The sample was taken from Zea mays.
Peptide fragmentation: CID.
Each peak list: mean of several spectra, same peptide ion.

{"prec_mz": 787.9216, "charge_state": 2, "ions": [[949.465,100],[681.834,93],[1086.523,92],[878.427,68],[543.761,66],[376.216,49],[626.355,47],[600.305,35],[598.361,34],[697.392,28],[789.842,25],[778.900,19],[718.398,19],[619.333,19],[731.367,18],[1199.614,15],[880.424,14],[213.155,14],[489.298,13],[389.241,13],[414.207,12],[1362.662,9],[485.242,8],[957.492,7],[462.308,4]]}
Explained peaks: 213.155 b2; 376.216 b3; 389.241 y3; 414.207 internal YLH; 485.242 internal YLHA; 489.298 b4; 543.761 y9 2+; 598.361 a5; 600.305 y10 2+; 619.333 y5; 626.355 b5; 681.834 y11 2+; 697.392 b6; 718.398 y6; 731.367 y12 2+; 778.900 precursor-H2O 2+; 878.427 y7; 949.465 y8; 1086.523 y9; 1199.614 y10; 1362.662 y11
Putative IDs: {"LVYLHAC(cam)VTETLR": "high"}
PTMs: carbamidomethylation on C7 | Chemical formula: C70H115N19O20S | Calculated mass: 1573.8286 Da | Cleavages seen: 9 of 12 | Order not fixed by the main ion series: T9-E10, T11-R13